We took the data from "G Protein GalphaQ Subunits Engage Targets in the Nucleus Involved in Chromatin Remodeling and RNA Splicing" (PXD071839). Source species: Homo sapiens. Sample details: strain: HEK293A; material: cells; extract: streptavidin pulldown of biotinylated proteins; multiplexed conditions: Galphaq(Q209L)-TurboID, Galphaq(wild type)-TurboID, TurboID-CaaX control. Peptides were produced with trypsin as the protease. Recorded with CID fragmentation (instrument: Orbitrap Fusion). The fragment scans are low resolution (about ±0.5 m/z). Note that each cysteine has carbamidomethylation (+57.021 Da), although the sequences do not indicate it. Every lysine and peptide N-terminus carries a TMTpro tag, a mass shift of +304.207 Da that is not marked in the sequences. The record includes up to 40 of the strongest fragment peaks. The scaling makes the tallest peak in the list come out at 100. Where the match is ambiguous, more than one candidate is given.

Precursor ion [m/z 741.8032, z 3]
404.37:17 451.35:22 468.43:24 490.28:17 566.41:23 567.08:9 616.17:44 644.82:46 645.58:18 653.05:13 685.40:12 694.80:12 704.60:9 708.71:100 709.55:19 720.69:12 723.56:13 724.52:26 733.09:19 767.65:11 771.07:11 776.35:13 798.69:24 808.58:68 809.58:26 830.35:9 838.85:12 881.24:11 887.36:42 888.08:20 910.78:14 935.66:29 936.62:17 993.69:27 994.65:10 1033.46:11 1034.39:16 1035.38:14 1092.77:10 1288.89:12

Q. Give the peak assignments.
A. 404.37 [b1+] | 451.35 [y1+] | 468.43 [b6++] | 566.41 [b8++] | 616.17 [b9++] | 644.82 [y9++ or b10++] | 685.40 [b4+] | 708.71 [b11++] | 798.69 [b5+] | 808.58 [y4+] | 809.58 [y4+ iso1] | 887.36 [b14++] | 910.78 [y14++] | 935.66 [b6+] | 936.62 [y5+] | 993.69 [y6+] | 994.65 [y6+ iso1] | 1092.77 [y7+] | 1288.89 [y9+]

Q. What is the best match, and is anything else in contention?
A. VPLALHPVVGQPFLK, 0.99

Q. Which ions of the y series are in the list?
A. y1, y4, y5, y6, y7, y9 and y14.